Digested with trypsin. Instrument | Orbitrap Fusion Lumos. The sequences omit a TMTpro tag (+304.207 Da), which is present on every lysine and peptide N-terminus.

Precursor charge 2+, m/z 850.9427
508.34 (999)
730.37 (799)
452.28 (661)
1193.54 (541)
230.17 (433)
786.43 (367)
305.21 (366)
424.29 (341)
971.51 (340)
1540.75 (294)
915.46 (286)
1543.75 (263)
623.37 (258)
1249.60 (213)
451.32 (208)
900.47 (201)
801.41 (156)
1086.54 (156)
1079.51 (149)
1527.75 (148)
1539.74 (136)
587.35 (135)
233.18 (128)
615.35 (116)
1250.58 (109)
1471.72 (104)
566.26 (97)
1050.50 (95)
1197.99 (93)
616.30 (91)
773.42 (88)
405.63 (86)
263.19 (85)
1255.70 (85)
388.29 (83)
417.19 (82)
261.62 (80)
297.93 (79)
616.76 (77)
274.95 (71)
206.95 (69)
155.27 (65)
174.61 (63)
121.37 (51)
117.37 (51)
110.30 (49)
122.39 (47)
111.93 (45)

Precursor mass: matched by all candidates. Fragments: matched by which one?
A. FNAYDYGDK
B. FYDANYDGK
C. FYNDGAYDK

B. Count of matched b and y ions: 7 for A, 14 for B and 6 for C.

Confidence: very strong
Interpreted peaks: cleaved tag 305.21; a1 424.29; y1 451.32; b1 452.28; y2 508.34; a2 587.35; b2 615.35; y8-H2O++ 616.30; y3 623.37; b3 730.37; a4 773.42; y4 786.43; b4 801.41; y5 900.47; b5 915.46; y6 971.51; y7 1086.54; b7 1193.54; y8 1249.60